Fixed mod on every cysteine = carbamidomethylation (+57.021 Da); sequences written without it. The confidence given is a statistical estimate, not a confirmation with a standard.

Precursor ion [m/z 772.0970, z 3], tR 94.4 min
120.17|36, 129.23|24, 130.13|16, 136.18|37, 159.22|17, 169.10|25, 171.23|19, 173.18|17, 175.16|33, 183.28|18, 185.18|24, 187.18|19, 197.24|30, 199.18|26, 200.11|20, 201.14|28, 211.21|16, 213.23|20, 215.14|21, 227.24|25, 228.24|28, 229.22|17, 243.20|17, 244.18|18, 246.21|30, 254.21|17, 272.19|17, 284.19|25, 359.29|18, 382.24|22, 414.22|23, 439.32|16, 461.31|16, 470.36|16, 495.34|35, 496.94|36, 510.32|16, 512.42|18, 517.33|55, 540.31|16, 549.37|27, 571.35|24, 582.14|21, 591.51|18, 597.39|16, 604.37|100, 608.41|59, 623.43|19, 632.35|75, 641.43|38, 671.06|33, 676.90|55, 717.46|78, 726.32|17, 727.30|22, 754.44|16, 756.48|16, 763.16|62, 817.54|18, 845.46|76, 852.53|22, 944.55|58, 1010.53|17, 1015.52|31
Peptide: IPGNIIPFSASTTAVQISGTLAR (99%)
Chemical formula: C103H172N28O32 | Calculated mass: 2313.2692 Da | Share of listed intensity explained: 45% | Cleavages seen: 16 of 22 | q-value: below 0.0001 | Organism: Salmonella phage | Measured neutral mass: 2313.269 Da
Peak assignments: [(175.16, "y1"), (246.21, "y2"), (359.29, "y3"), (517.33, "y5"), (604.37, "y6"), (717.46, "y7"), (845.46, "y8"), (944.55, "y9"), (1015.52, "y10"), (211.21, "b2"), (382.24, "b4"), (495.34, "b5"), (608.41, "b6"), (852.53, "b8"), (1010.53, "b10"), (549.37, "b11^2"), (540.31, "b11-18^2"), (641.43, "b13-18^2"), (676.90, "b14-18^2"), (120.17, "imm F")]

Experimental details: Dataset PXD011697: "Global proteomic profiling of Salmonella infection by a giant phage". Sample source (organism): Salmonella phage SPN3US. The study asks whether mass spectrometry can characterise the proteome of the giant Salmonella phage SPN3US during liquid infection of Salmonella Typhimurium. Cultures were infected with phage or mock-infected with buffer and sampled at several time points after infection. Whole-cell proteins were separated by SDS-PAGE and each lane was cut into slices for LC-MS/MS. Digestion of the proteins employed trypsin. Mass spectrometer: Orbitrap Fusion Lumos. Fragments were measured at unit resolution, so match them within 0.5 m/z.